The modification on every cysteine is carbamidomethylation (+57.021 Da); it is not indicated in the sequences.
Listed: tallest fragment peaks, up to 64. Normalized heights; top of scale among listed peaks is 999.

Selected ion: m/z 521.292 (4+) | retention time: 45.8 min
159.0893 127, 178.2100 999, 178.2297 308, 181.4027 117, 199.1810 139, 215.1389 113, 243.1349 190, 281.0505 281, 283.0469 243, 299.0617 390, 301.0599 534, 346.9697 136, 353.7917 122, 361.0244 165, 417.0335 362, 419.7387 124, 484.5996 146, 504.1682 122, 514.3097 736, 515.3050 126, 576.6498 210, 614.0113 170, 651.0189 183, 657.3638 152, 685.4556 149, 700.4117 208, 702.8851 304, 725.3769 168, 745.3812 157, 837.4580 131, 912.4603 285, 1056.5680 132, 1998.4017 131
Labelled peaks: a2 (215.1389), b2 (243.1349), y3 (514.3097), y15^3 (614.0113), y5 (700.4117), y11^2 (702.8851)
Likeliest peptide: IELHGKPIEVEHSVPK(+114.04)R [0.90]
Mods: a diglycine remnant of ubiquitin on K16
Calculated mass: 2081.1382 Da
Backbone bonds with an ion: 4 of 16
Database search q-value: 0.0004
Protein match: Insulin-like growth factor 2 mRNA-binding protein 3 (IGF2BP3, O00425)
Position in protein: 61-77
Protein's organism: Homo sapiens

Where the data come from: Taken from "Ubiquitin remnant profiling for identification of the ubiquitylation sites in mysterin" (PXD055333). Sample source (organism): Homo sapiens. Sample details: strain: HEK293T; material: cells; genotype: mysterin ATPase mutant (K2426A/K2775A) overexpression; extract: K-ε-GG ubiquitin remnant peptide enrichment. Digested with trypsin. The instrument in this experiment was Orbitrap Fusion Lumos; ions were fragmented by HCD.